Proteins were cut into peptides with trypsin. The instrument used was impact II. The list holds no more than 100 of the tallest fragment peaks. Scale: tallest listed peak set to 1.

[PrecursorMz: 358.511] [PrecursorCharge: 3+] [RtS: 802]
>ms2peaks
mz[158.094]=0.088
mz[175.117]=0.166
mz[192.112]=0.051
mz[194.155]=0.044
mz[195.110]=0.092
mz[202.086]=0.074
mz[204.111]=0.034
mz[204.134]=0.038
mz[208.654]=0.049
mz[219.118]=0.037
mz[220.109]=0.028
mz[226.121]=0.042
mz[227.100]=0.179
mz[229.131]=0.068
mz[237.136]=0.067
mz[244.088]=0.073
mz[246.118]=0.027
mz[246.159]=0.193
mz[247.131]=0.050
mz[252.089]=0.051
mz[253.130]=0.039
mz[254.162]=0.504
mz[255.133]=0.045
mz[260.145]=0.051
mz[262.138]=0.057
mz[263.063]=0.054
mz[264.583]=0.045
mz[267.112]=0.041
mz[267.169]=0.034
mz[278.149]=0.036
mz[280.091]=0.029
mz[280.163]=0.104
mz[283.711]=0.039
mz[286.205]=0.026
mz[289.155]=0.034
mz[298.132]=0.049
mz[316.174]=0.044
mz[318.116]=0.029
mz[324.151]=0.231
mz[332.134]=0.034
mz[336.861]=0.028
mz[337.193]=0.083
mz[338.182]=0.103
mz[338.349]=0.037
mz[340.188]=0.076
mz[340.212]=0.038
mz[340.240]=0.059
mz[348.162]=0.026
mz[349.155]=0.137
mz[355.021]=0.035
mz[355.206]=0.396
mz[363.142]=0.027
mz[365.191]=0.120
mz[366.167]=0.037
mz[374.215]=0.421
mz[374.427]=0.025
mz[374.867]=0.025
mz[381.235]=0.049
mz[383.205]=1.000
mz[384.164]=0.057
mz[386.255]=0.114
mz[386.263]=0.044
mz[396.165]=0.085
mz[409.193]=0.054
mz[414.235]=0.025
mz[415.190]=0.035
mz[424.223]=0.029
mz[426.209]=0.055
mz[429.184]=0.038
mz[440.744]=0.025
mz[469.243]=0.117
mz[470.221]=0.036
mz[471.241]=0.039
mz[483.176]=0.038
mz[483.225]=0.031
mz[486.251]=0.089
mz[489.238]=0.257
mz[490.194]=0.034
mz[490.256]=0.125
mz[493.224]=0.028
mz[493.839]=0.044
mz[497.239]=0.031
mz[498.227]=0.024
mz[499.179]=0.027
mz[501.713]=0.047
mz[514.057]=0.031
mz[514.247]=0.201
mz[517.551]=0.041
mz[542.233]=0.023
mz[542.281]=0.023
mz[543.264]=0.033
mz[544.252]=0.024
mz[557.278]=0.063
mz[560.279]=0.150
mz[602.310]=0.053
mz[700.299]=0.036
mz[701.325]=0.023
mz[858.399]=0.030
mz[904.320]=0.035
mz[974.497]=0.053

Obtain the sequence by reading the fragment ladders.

The precursor at m/z 358.511 with charge 3+ has a neutral mass of 1072.511 Da.

Here is the y series, read from the C-terminus and starting from water plus a proton (19.018):
y1 175.117: +156.099 = R
y2 246.159: +71.042 = A
y3 374.215: +128.056 = Q
y4 489.238: +115.023 = D
y5 560.279: +71.041 = A
Final y -> MH+: 513.24 = a stretch that the mass alone does not identify

b ladder, read from the N-terminal end, beginning with a proton (1.007):
b2 254.162: +253.155 = a gap that may be P + R (this step gives no order)
b3 383.205: +129.043 = E
b4 514.247: +131.042 = M
b6 700.299: +186.052 = a gap that may be A + D, or E + G (this step gives no order)
Remainder from the last b ion to MH+ minus water: 355.21 = a stretch that the mass alone does not identify

What the steps support is [253.155]EMADQAR; they leave the rest open.

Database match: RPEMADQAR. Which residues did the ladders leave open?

253.155: RP, 253.154 by calculation
Peptide mass: 1072.508 Da (calculated).

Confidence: 90%
Ion assignments:
  175.117 y1
  246.159 y2
  374.215 y3
  489.238 y4
  560.279 y5
  254.162 b2
  383.205 b3
  514.247 b4
  700.299 b6
  158.094 y1-NH3
  229.131 y2-NH3
  237.136 b2-NH3
  365.191 b3-H2O
  355.206 a3
  486.251 a4
  429.184 PEMA internal